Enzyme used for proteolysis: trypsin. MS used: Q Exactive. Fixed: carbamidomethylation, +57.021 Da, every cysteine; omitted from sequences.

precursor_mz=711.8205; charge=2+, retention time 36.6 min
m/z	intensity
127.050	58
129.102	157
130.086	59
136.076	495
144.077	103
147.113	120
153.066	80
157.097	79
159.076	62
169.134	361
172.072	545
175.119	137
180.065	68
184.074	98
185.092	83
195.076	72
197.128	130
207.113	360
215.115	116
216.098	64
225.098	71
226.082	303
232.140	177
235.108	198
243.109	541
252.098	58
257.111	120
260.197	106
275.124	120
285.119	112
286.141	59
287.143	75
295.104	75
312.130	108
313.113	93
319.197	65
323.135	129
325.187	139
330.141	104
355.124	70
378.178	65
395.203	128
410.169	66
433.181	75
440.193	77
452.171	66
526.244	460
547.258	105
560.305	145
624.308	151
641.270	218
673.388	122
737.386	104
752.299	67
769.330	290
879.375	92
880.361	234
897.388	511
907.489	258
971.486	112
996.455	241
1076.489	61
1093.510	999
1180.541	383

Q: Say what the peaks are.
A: 136.076 is immonium Y; 144.077 is a2; 157.097 is internal SP-CO; 159.076 is internal AS; 169.134 is internal PV-CO; 172.072 is b2; 175.119 is y1; 185.092 is internal SP; 197.128 is internal PV; 215.115 is a3; 216.098 is internal GAS; 225.098 is b3-H2O; 226.082 is b3-NH3; 232.140 is y2; 243.109 is b3; 312.130 is b4-H2O; 313.113 is b4-NH3; 325.187 is internal PVQ; 330.141 is b4; 378.178 is y3-NH3; 395.203 is y3; 410.169 is b5-NH3; 440.193 is y7-H2O++; 526.244 is y4; 547.258 is y9++; 641.270 is y5; 752.299 is y6-NH3; 769.330 is y6; 879.375 is y7-H2O; 880.361 is y7-NH3; 897.388 is y7; 996.455 is y8; 1076.489 is y9-NH3; 1093.510 is y9; 1180.541 is y10

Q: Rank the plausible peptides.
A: NGASPVQQDMYGR
P(correct): 0.90
Lower-ranked matches: -

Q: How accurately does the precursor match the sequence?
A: That is an error of -6.5 ppm, since the calculated m/z is 711.8252.

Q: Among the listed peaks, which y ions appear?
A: y1, y2, y3, y4, y5, y6, y7, y8, y9 and y10.

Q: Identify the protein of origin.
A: Ankyrin repeat protein (TDE_2693, Q73J83), residues 707 to 719.

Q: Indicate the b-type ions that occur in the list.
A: b2, b3 and b4.